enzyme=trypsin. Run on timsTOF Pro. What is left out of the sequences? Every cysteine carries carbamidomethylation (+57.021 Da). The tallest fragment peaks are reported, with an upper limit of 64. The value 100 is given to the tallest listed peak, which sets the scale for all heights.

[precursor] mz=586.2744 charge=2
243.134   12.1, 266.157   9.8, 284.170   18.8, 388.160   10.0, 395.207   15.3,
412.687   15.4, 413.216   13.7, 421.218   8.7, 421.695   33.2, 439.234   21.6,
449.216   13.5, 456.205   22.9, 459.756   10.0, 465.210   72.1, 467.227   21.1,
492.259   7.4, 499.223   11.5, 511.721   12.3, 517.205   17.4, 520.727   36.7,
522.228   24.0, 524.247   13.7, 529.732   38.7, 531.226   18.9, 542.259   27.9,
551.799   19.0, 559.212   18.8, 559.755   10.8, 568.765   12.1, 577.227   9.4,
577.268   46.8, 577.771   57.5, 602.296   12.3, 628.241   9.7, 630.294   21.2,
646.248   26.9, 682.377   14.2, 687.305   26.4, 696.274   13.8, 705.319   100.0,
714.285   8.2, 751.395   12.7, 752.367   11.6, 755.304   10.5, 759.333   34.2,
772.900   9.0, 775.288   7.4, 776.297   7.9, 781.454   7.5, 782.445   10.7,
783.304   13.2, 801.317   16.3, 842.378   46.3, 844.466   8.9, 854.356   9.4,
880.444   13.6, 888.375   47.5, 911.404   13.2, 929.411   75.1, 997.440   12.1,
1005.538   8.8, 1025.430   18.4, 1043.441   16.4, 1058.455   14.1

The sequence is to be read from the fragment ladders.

The precursor is at m/z 586.2744, its charge is 2+, and its neutral mass is 1170.534 Da.

The y-ion series, read from the C-terminus, with a start of 19.018 (water plus a proton):
y2 284.170: +265.152 = a mass that would fit H + K
y3 413.216: +129.046 = E
y4 542.259: +129.043 = E
y5 705.319: +163.060 = Y
y6 842.378: +137.059 = H
y7 929.411: +87.033 = S
y8 1058.455: +129.044 = E
Last y ion to whole peptide (MH+): 113.09 = L/I

b series from the N-terminal end, starting value H+ (1.007):
b2 243.134: +242.127 = a mass that would fit E + L/I, or K + N
b4 467.227: +224.093 = a mass that would fit H + S
b5 630.294: +163.067 = Y
b6 759.333: +129.039 = E
b7 888.375: +129.042 = E
b8 1025.430: +137.055 = H
From: last b ion; to: whole peptide (MH+ - H2O); difference: 128.10 = K

Answer: the peptide is LESHYEEHK, with calculated mass 1170.531 Da. The steps do not tell L from I, so the letters chosen there are not shown by the ladders.

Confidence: 0.99
Peaks accounted for:
284.170	y2+
413.216	y3+
542.259	y4+
705.319	y5+
842.378	y6+
421.695	y6++
929.411	y7+
465.210	y7++
1058.455	y8+
529.732	y8++
243.134	b2+
467.227	b4+
630.294	b5+
759.333	b6+
888.375	b7+
1025.430	b8+
395.207	y3-H2O+
524.247	y4-H2O+
687.305	y5-H2O+
412.687	y6-H2O++
911.404	y7-H2O+
456.205	y7-H2O++
520.727	y8-H2O++
449.216	b4-H2O+
439.234	a4+
602.296	a5+
997.440	a8+
577.268	precursor-H2O++
388.160	int SHY
517.205	int ESHY
559.212	int HYEE
577.771	precursor-H2O++ M+1